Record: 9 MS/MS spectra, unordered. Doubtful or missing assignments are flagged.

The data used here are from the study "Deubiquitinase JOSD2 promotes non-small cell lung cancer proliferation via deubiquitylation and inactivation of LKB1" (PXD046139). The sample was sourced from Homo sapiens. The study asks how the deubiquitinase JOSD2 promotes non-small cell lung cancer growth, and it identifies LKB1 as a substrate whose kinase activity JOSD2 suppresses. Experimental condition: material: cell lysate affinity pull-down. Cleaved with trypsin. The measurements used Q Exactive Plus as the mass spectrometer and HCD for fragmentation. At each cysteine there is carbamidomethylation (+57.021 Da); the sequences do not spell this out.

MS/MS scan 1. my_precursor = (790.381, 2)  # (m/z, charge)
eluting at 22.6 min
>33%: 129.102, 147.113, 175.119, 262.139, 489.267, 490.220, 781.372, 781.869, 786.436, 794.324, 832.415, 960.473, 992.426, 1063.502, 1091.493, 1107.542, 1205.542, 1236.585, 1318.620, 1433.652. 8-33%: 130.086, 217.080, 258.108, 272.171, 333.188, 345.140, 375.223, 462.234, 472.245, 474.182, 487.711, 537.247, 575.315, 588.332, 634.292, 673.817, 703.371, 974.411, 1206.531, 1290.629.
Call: RN[Deamidated]QSFCPTVNLDK (prob. 85%) or RNQ[Deamidated]SFCPTVNLDK (prob. 10%)
Peak identities (first sequence): 147.113 [y1], 262.139 [y2], 375.223 [y3], 489.267 [y4], 588.332 [y5], 786.436 [y7], 634.292 [b5], 794.324 [b6], 992.426 [b8], 1091.493 [b9], 1205.542 [b10], 1318.620 [b11], 1433.652 [b12], 129.102 [y1-H2O], 130.086 [y1-NH3], 472.245 [y4-NH3], 974.411 [b8-H2O], 487.711 [b8-H2O²⁺], 537.247 [b9-H2O²⁺], 1063.502 [a9], 1290.629 [a11], 781.372 [precursor-H2O²⁺], 781.869 [precursor-NH3²⁺]

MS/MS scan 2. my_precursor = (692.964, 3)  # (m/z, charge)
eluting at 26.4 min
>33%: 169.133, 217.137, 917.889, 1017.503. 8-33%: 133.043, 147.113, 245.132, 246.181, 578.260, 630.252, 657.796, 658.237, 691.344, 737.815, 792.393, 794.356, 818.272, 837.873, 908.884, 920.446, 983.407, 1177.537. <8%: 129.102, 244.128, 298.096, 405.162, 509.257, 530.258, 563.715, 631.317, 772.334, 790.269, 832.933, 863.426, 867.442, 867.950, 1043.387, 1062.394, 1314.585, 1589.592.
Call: not identified

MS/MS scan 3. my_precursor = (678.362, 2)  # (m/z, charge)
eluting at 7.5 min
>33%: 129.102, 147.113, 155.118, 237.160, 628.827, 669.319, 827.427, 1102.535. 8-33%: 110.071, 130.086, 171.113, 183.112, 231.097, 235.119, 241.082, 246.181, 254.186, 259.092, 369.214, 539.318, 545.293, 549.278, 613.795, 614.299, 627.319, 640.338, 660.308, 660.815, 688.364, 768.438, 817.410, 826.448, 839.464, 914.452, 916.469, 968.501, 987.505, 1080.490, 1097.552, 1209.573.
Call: [Delta:H(2)C(2)]-VKDAVEQQGEVK (prob. 80%) or something unlisted (prob. 20%)
Peak identities: 147.113 [y1], 246.181 [y2], 688.364 [y6], 817.410 [y7], 916.469 [y8], 987.505 [y9], 1102.535 [y10], 254.186 [b2], 369.214 [b3], 539.318 [b5], 129.102 [y1-H2O], 130.086 [y1-NH3], 237.160 [b2-NH3]

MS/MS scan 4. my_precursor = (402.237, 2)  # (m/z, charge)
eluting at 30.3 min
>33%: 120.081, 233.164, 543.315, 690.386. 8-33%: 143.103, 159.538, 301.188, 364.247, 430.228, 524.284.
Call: LFLQ[Deamidated]GPK (prob. 99%)
Peak identities: 301.188 [y3], 430.228 [y4], 543.315 [y5], 690.386 [y6], 233.164 [a2], 120.081 [Imm-F]

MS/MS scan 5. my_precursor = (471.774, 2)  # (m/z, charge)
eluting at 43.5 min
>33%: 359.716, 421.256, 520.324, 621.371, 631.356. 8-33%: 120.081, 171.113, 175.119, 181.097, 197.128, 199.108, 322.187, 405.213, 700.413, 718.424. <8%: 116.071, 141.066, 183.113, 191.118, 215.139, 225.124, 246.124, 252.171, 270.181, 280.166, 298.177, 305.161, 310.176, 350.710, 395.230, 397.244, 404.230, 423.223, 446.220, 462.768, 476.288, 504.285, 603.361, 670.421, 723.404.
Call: [Glu->pyro-Glu]-ELPTVVFR (prob. 75%) or something unlisted (prob. 25%)
Peak identities: 175.119 [y1], 322.187 [y2], 421.256 [y3], 520.324 [y4], 718.424 [y6], 359.716 [y6²⁺], 225.124 [b2], 423.223 [b4], 305.161 [y2-NH3], 404.230 [y3-NH3], 700.413 [y6-H2O], 350.710 [y6-H2O²⁺], 405.213 [b4-H2O], 504.285 [b5-H2O], 197.128 [a2], 395.230 [a4], 462.768 [precursor-H2O²⁺], 171.113 [internal PT-CO], 181.097 [internal PT-H2O], 199.108 [internal PT], 280.166 [internal PTV-H2O], 298.177 [internal PTV], 397.244 [internal PTVV], 120.081 [Imm-F]

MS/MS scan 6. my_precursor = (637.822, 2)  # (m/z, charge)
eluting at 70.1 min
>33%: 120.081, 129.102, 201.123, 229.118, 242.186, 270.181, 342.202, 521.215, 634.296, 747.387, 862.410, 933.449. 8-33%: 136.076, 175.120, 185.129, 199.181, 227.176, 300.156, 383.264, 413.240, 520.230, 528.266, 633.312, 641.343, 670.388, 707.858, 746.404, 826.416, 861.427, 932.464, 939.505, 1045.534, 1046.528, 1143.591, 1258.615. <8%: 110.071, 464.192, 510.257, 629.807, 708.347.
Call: DLLADLIGCQ[Deamidated]R (prob. 99%)
Peak identities: 175.120 [y1], 464.192 [y3], 521.215 [y4], 634.296 [y5], 747.387 [y6], 862.410 [y7], 933.449 [y8], 1046.528 [y9], 229.118 [b2], 342.202 [b3], 413.240 [b4], 528.266 [b5], 641.343 [b6], 510.257 [b5-H2O], 201.123 [a2], 185.129 [internal LA], 199.181 [internal LL-CO], 227.176 [internal LL], 300.156 [internal LAD]

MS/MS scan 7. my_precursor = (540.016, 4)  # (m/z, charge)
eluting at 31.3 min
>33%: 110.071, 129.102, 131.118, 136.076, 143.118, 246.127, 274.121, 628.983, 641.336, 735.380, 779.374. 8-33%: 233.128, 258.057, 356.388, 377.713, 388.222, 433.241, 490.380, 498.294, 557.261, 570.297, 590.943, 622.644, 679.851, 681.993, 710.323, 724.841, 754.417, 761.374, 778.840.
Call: LCLTLHNN[Deamidated]EGSYLAHTQGK (prob. 50%) or LCLTLHN[Deamidated]NEGSYLAHTQGK (prob. 45%)
Peak identities (first sequence): 433.241 [y4], 570.297 [y5], 641.336 [y6], 754.417 [y7], 377.713 [y7²⁺], 710.323 [y13²⁺], 557.261 [y15³⁺], 590.943 [y16³⁺], 681.993 [y18³⁺], 274.121 [b2], 129.102 [y1-H2O], 246.127 [a2], 110.071 [Imm-H], 136.076 [Imm-Y]

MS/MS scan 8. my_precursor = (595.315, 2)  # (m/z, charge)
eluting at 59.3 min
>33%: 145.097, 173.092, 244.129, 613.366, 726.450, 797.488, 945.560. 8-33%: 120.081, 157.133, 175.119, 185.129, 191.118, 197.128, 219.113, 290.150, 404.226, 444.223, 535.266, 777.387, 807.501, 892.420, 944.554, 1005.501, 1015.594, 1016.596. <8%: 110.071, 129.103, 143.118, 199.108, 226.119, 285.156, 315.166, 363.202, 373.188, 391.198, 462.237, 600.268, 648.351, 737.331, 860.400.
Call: ALLDQ[Deamidated]LMGTAR (prob. 90%)
Peak identities: 175.119 [y1], 404.226 [y4], 535.266 [y5], 648.351 [y6], 777.387 [y7], 892.420 [y8], 1005.501 [y9], 185.129 [b2], 157.133 [a2]

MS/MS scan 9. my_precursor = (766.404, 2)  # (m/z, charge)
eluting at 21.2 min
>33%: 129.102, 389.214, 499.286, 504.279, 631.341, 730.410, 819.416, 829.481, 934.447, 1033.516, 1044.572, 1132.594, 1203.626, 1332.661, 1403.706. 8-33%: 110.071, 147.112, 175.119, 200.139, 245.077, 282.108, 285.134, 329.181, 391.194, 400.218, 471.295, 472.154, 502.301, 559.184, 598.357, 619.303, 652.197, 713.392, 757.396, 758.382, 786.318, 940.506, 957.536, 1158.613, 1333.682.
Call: KAEAVVN[Deamidated]TVDISER (prob. 99%)
Peak identities: 175.119 [y1], 391.194 [y3], 504.279 [y4], 619.303 [y5], 819.416 [y7], 934.447 [y8], 1033.516 [y9], 1132.594 [y10], 1203.626 [y11], 1332.661 [y12], 1403.706 [y13], 200.139 [b2], 329.181 [b3], 400.218 [b4], 499.286 [b5], 598.357 [b6], 713.392 [b7], 471.295 [a5], 757.396 [precursor-H2O²⁺]